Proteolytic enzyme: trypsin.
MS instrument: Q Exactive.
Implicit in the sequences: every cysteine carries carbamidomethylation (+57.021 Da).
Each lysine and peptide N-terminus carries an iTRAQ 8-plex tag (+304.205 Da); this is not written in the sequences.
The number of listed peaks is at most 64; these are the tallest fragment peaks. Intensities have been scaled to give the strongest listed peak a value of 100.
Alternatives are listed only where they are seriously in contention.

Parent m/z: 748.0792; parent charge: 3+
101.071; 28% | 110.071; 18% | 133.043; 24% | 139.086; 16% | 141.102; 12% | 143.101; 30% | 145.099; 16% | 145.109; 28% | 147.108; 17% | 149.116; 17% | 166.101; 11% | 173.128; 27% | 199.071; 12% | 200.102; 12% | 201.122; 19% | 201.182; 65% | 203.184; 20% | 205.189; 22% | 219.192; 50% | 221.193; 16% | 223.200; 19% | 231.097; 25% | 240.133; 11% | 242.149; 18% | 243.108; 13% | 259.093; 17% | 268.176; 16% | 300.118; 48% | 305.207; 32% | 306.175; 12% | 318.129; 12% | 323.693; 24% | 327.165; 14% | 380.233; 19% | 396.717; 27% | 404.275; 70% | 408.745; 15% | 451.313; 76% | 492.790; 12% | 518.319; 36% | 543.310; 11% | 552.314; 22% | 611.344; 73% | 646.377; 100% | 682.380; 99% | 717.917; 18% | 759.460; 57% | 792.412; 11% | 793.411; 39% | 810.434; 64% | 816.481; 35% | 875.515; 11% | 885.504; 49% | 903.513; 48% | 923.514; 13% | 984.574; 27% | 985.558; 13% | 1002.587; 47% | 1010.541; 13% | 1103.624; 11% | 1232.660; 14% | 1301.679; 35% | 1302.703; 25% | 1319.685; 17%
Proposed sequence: VNQIGSVTESIQACK, 50%; alternatively VNQIGSVTESLQACK, 50%
The sequence fits with Ile and with Leu.
What each peak is (best match): y1 +K 451.313, y2 +C 611.344, y2 2+ 306.175, y3 +A 682.380, y4 +Q 810.434, y5 +I 923.514, y6 +S 1010.541, b1 +V 404.275, b2 +N 518.319, b3 +Q 646.377, b4 +I 759.460, b5 +G 816.481, b6 +S 903.513, b7 +V 1002.587, b8 +T 1103.624, b9 +E 1232.660, b10 +S 1319.685, y4-NH3 793.411, b6-H2O 885.504, b7-H2O 984.574, b7-NH3 985.558, b10-H2O 1301.679, a6 875.515, int(VT-CO) 173.128, int(QA) 200.102, int(VT) 201.122, int(TE) 231.097, int(QI) 242.149, int(NQ) 243.108, int(TES-H2O) 300.118, int(TES) 318.129, immonium Q 101.071, immonium C(cam) 133.043, tag ion 305.207